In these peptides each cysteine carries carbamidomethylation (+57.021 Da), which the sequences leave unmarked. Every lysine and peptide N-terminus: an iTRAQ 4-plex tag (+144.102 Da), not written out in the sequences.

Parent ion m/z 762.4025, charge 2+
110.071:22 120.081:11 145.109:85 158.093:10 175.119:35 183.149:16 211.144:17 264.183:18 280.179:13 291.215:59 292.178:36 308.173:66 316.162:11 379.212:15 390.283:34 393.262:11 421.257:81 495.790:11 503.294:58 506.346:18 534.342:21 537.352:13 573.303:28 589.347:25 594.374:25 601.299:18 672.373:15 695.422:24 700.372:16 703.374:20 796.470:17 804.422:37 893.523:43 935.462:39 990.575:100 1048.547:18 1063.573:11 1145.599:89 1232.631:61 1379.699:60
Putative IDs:
1. FSPLMTAEGLGTR, firm
Theoretical neutral mass: 1522.7935 Da | Intensity explained: 46% | Bonds covered: 8 of 12 | Protein's organism: Mus musculus | Precursor neutral mass: 1522.790 Da | Residues the ladder does not order: A7-E8, G9-T12
Peak annotations: 1145.599: y11, 145.109: whole tag, 1232.631: y12, 503.294: y5, 935.462: y9, 804.422: y8, 292.178: b1, 175.119: y1, 573.303: y11 2+, 589.347: b4, 703.374: y7, 1048.547: y10, 264.183: a1, 379.212: b2, 120.081: imm. F, 316.162: y3-NH3, 158.093: y1-NH3

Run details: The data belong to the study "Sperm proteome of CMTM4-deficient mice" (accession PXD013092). The sample material stems from Mus musculus. Sample conditions: material: sperm; itraq mix: Cmtm4 knockout and wild type. Proteins were subjected to digestion with trypsin. MS/MS acquired on Q Exactive.